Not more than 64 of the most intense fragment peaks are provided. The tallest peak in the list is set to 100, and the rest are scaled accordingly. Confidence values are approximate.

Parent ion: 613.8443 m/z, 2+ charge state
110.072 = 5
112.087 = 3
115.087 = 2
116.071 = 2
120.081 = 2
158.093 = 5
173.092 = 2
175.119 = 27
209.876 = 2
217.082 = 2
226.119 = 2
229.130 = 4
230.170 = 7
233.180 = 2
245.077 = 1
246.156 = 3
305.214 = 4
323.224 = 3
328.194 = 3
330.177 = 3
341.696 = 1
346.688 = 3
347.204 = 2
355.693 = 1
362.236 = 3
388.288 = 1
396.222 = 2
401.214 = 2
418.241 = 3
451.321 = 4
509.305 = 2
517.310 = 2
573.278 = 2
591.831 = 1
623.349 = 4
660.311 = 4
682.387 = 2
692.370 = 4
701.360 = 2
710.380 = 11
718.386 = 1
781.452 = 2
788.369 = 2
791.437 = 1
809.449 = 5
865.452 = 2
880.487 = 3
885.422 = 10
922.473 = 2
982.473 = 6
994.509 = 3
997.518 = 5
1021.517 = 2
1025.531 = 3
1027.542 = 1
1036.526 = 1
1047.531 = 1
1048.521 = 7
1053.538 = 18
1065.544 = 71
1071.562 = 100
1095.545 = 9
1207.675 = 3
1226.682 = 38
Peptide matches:
1) [+304.2071]-GFNSVATAR (almost certain)
Formula: C47[13C]7H88N14[15N]2O16; Monoisotopic mass: 1225.6740 Da; Backbone bonds with an ion: 8 of 8; Taxon: Homo sapiens
Fragment matches: 112.087 imm R-NH3, 120.081 imm F, 158.093 y1-NH3+, 175.119 y1+, 229.130 y2-NH3+, 246.156 y2+, 305.214 tag ion, 330.177 y3-NH3+, 347.204 y3+, 362.236 b1+, 401.214 y4-NH3+, 418.241 y4+, 509.305 b2+, 517.310 y5+, 623.349 b3+, 682.387 a4+, 692.370 b4-H2O+, 701.360 y7-NH3+, 710.380 b4+, 718.386 y7+, 781.452 a5+, 791.437 b5-H2O+, 809.449 b5+, 865.452 y8+, 880.487 b6+, 1226.682 precursor+

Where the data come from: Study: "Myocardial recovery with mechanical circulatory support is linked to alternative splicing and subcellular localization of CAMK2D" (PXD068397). The sample comes from Homo sapiens. Protein cleavage by trypsin. Acquisition was done on Q Exactive HF-X. Fragment m/z values are singly charged equivalents where a charge could be assigned, and as recorded otherwise.